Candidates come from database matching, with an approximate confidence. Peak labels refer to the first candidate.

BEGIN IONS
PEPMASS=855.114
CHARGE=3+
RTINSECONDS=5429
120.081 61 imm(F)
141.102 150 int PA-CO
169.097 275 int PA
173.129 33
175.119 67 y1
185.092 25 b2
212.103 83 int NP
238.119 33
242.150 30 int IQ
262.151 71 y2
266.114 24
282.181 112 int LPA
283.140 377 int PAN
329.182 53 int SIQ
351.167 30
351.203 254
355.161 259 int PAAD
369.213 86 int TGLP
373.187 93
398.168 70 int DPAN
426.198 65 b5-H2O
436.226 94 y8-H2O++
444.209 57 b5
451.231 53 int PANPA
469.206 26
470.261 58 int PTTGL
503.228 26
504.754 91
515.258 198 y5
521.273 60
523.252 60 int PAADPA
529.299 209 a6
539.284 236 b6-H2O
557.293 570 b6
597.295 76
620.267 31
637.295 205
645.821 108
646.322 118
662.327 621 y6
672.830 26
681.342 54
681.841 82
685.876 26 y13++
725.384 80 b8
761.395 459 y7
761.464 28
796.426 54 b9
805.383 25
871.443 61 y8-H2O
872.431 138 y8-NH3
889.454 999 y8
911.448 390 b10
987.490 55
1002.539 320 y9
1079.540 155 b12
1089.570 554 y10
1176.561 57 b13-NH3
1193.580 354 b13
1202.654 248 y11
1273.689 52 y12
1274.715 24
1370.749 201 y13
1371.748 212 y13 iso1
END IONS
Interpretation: SPTTGLPAADPANPALSIQVFN[-17.0265]GVSR
Confidence: 70%
Observed mass: 2562.320 Da

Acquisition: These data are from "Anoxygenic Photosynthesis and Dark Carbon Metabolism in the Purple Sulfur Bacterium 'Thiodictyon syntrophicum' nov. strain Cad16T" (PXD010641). This one is from Candidatus Thiodictyon syntrophicum str. Cad16. Protein digestion was performed with trypsin. Setup: Q Exactive, HCD.